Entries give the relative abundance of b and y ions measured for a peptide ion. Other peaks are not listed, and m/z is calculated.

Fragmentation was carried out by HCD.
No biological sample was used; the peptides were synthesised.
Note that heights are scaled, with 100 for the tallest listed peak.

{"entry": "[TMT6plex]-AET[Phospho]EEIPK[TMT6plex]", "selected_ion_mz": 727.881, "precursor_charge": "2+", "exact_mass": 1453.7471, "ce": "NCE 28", "msms": [[301.207,14,"b1"],[376.276,10,"y1"],[430.250,22,"b2"],[473.328,100,"y2"],[586.413,21,"y3"],[611.264,6,"b3"],[715.455,14,"y4"],[740.307,6,"b4"],[844.498,24,"y5"],[869.349,16,"b5"],[982.433,25,"b6"],[1025.512,2,"y6"]]}

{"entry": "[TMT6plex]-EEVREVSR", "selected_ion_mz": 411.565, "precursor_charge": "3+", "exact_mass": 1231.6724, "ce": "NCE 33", "msms": [[175.119,15,"y1"],[262.151,8,"y2"],[359.213,14,"b1"],[361.219,9,"y3"],[372.216,8,"b4 2+"],[373.219,100,"y6 2+"],[436.737,7,"b5 2+"],[437.741,7,"y7 2+"],[486.272,4,"b6 2+"],[488.255,47,"b2"],[490.262,17,"y4"],[529.788,14,"b7 2+"],[587.324,6,"b3"]]}

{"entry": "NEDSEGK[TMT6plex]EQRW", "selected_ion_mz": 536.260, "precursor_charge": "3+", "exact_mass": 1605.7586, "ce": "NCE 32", "msms": [[244.093,11,"b2"],[359.120,4,"b3"],[361.198,3,"y2"],[488.282,4,"y5 2+"],[489.257,11,"y3"],[516.793,42,"y6 2+"],[581.314,19,"y7 2+"],[618.299,8,"y4"],[624.830,66,"y8 2+"],[682.344,100,"y9 2+"],[746.865,22,"y10 2+"]]}

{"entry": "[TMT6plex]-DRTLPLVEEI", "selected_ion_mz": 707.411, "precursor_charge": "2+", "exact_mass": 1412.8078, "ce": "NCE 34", "msms": [[132.102,17,"y1"],[261.145,5,"y2"],[345.197,7,"b1"],[390.187,3,"y3"],[463.287,49,"b6 2+"],[501.298,3,"b2"],[512.821,52,"b7 2+"],[577.343,100,"b8 2+"],[602.346,2,"b3"],[641.864,91,"b9 2+"],[699.392,10,"y6"],[715.430,11,"b4"],[925.567,20,"b6"],[1024.635,16,"b7"],[1069.625,3,"y9"],[1153.678,13,"b8"],[1282.720,5,"b9"]]}